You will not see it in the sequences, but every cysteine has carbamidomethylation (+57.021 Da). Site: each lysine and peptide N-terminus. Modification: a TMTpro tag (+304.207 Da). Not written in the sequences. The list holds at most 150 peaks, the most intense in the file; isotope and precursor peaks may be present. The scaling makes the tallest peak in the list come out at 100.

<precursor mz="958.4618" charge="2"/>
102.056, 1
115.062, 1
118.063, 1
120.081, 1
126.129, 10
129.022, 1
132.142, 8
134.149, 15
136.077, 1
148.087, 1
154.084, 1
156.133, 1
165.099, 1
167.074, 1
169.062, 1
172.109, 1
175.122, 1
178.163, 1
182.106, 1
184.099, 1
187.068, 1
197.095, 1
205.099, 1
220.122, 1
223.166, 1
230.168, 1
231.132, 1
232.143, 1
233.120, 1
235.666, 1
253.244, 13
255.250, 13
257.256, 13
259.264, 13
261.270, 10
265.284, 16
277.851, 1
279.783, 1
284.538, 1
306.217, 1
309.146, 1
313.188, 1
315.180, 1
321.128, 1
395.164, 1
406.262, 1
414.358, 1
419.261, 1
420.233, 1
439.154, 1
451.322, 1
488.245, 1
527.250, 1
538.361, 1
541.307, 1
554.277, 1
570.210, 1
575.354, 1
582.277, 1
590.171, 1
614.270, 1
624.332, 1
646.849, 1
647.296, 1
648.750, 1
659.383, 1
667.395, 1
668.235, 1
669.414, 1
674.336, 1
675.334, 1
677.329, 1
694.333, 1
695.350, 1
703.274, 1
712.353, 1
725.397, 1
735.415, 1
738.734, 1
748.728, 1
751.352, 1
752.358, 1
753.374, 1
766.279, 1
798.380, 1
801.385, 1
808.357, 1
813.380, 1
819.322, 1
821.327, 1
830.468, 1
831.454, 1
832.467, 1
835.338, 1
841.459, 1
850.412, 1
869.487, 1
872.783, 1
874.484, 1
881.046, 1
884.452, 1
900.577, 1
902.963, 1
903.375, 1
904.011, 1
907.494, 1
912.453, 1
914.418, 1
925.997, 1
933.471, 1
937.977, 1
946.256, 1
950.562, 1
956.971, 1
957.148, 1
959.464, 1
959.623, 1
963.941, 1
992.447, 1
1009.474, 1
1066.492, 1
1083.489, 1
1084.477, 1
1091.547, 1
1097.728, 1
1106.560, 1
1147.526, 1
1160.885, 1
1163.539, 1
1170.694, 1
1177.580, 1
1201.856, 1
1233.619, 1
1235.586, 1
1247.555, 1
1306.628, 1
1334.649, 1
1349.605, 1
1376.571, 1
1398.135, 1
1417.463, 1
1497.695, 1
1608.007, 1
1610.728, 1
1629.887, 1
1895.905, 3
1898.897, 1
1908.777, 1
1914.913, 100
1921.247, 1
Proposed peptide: DFGEPGPSSGAGSAYGR (tentative, 60%); else another sequence or form (tentative, 40%)
Fragment assignments:
102.056 Imm-E
120.081 Imm-F
126.129 reporter ion
132.142 reporter ion
134.149 reporter ion
136.077 Imm-Y
175.122 y(1)
232.143 y(2)
420.233 b(1)
582.277 y(13)^2+
624.332 b(3)
753.374 b(4)
808.357 y(9)-17
850.412 b(5)
992.447 y(11)-17
1009.474 y(11)
1066.492 y(12)
1091.547 b(8)
1163.539 y(13)
1235.586 b(10)
1306.628 b(11)
1349.605 y(15)

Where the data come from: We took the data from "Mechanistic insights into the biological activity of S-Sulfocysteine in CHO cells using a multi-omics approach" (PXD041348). Species sampled: Cricetulus griseus. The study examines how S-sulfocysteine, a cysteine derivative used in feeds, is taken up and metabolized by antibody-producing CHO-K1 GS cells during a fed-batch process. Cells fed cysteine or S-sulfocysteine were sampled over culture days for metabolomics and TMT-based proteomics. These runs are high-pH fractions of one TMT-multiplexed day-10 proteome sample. Recorded for this sample: run type: fraction series; strain: CHO-K1 GS; material: cells; extract: tryptic peptides, high pH reversed-phase fraction; fraction: fraction 2. Enzyme: trypsin. Mass spectrometer used: timsTOF Pro.